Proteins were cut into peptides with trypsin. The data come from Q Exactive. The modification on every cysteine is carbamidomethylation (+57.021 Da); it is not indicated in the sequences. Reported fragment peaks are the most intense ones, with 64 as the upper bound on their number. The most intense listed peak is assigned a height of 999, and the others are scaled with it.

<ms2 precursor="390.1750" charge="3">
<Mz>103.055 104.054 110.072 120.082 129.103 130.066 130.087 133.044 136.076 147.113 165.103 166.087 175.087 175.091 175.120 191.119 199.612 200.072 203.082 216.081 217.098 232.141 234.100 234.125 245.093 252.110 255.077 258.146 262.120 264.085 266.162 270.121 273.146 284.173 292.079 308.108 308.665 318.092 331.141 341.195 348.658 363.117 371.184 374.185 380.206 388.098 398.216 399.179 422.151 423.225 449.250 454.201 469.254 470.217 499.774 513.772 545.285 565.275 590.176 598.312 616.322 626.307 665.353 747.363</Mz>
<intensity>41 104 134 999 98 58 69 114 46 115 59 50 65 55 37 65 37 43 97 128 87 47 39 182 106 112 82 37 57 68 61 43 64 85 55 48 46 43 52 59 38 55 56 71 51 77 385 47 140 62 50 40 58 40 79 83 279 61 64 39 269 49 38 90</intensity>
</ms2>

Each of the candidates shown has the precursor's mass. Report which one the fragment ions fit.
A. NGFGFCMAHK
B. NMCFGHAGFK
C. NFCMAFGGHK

Final answer: C, NFCMAFGGHK. The matched b and y ions number 2 for A, 3 for B and 14 for C.

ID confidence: 99%
Assignments:
104.054	M immonium
110.072	H immonium
120.082	F immonium
129.103	y1-H2O
130.087	y1-NH3
133.044	C(cam) immonium
147.113	y1
199.612	y4++
234.125	a2
245.093	b2-NH3
252.110	GGH internal
262.120	b2
264.085	CM-CO internal
266.162	y2-H2O
273.146	y5++
284.173	y2
292.079	CM internal
308.108	FC internal
308.665	y6++
341.195	y3
363.117	CMA internal
374.185	y7++
380.206	y4-H2O
398.216	y4
399.179	FGGH internal
422.151	b3
454.201	y8++
545.285	y5
616.322	y6
747.363	y7